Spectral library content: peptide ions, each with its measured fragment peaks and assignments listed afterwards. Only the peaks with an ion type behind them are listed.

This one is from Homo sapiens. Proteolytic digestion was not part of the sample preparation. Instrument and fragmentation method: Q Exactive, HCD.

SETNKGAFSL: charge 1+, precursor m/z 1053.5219
84.08 41 immonium K-17
86.10 17 immonium L/I
120.08 16 immonium F
217.08 30 b2
344.19 30 internal TNK
404.23 14 internal KGAF
432.17 24 b4
542.26 13 b5-18
543.24 28 b5-17
560.27 33 b5
599.28 25 b6-18
617.29 48 b6
622.36 48 y6
660.33 16 a7
671.29 19 b7-17
688.33 100 b7
736.40 19 y7
807.40 15 a8
818.37 18 b8-17
835.40 94 b8
837.45 37 y8
922.43 46 b9
Probability correct: 99%